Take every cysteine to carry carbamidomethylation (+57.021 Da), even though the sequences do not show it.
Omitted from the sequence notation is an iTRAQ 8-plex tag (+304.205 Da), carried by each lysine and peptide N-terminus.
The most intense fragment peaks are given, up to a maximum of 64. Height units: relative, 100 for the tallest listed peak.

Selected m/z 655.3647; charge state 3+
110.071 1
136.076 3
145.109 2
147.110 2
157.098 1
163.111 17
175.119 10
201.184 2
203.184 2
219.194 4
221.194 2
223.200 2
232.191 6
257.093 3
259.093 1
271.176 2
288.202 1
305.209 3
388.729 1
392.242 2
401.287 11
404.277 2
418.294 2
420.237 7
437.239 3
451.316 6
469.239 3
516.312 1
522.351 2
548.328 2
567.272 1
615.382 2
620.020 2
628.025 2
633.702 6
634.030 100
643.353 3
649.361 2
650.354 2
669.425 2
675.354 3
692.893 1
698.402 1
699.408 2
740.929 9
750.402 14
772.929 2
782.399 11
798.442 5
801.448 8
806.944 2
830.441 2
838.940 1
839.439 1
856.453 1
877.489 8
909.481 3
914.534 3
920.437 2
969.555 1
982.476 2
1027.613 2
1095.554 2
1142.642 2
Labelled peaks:
  175.119 y1+
  271.176 y2-NH3+
  288.202 y2+
  392.242 a1+
  401.287 y3+
  420.237 b1+
  469.239 b5++
  516.312 y4+
  567.272 b2+
  615.382 y5+
  634.030 parent-CH4SO+++
  649.361 parent-H2O+++
  675.354 b9++
  699.408 y12++
  740.929 y13-CH4SO++
  772.929 y13++
  782.399 b11++
  801.448 y7+
  830.441 b12-NH3++
  838.940 b12++
  839.439 b12++ 13C
  914.534 y8+
  920.437 b5-NH3+
  1027.613 y9+
  1142.642 y10+
Best candidate: DM[+15.9949]VRDLLGEVDILR (confidence 99%)
Mods: oxidation on M2 | Molecular formula: C77[13C]7H146N23[15N]O27S | Calculated mass: 1963.0715 Da | Intensity explained: 60% | Cleavages seen: 11 of 13 | Source protein: Uncharacterized protein (PTTT1_LOCUS12779, A0A8J9X1P6) | Residues: 119-132 | Taxon: Phaeodactylum tricornutum | Order not fixed by the main ion series: V3-R4, G8-E9

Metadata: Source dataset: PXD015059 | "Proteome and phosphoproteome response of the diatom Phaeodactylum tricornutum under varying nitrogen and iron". This one is from Phaeodactylum tricornutum. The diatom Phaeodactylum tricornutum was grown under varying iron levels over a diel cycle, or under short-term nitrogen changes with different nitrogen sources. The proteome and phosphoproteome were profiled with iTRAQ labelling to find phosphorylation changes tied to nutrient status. Conditions of this sample: material: cells. The proteins had been digested by trypsin. The mass spectrometer was LTQ Orbitrap Velos.